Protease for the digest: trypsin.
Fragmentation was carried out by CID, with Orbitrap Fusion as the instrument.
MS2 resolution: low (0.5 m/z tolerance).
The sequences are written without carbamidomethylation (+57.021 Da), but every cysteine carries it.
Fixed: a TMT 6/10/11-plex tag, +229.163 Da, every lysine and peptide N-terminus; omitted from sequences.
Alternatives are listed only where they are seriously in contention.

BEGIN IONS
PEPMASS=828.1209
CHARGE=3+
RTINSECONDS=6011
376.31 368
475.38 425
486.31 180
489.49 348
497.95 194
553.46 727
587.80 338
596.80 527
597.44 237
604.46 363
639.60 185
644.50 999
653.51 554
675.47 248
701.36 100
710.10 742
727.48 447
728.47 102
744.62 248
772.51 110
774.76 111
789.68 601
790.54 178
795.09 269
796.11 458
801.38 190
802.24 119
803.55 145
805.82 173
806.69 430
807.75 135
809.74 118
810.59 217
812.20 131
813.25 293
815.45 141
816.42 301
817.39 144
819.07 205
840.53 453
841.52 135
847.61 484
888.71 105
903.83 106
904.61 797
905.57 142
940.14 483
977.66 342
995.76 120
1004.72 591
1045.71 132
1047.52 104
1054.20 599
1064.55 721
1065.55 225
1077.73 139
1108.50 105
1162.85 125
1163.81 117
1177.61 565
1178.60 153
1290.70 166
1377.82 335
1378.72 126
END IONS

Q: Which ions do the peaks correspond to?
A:
b11-H2O++: 644.50
y6 or b15++: 904.61
b12++: 710.10
b9++: 553.46
y7: 1064.55
y5 or b13++: 789.68
b18++: 1054.20
b17++: 1004.72
y8: 1177.61
b11++: 653.51
b10++: 596.80
b14++: 847.61
b16++: 940.14
b7: 840.53
b6: 727.48
y2: 475.38
y1: 376.31
y3: 604.46
b8++: 489.49
b8: 977.66
y10: 1377.82
y11-H2O++: 744.62
y4: 675.47
y7 iso1: 1065.55
y9: 1290.70
y8 iso1: 1178.60
y18++: 1077.73
b7 iso1: 841.52
y10 iso1: 1378.72
b17-H2O++: 995.76
y5-NH3: 772.51
y7-NH3: 1047.52
b6 iso1: 728.47

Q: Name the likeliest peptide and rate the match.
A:
* VAAGAQIHQSLLCDNAEVK, 0.99

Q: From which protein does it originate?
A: Translation initiation factor eIF2B subunit epsilon (EIF2B5, Q13144), residues 402 to 420.